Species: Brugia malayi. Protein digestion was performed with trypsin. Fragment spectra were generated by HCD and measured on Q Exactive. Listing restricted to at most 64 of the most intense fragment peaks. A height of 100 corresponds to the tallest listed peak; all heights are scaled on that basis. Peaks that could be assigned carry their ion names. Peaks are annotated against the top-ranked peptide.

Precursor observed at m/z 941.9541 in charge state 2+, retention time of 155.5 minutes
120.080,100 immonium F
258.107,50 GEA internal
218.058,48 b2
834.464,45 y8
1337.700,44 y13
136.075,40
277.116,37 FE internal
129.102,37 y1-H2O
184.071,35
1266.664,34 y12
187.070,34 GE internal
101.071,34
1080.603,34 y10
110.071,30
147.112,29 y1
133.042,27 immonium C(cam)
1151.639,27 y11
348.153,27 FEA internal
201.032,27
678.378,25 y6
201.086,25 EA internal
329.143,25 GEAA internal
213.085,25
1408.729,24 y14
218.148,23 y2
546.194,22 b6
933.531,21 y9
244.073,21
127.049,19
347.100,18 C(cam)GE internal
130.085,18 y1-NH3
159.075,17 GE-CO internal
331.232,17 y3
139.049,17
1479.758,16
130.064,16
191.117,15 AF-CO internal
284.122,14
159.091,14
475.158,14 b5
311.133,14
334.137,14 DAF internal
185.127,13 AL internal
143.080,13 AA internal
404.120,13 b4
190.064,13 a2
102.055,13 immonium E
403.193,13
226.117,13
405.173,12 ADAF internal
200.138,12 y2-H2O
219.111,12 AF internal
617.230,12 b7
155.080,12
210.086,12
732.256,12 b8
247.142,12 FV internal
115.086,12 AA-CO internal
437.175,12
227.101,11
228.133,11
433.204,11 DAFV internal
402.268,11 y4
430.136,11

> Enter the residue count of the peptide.
Number of residues: 19.

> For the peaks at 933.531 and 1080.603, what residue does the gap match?
Observed difference: 147.072. Matching residue: phenylalanine (F). Residue mass: 147.068.

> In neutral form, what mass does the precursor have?
Result 1881.894 Da; calc: (m/z − 1.00728) × 2.

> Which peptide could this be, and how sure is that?
GC(cam)GEAAADAFVGVFEALAK (99%)

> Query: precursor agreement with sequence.
Using the theoretical m/z of 941.9538, one obtains an error of +0.3 ppm.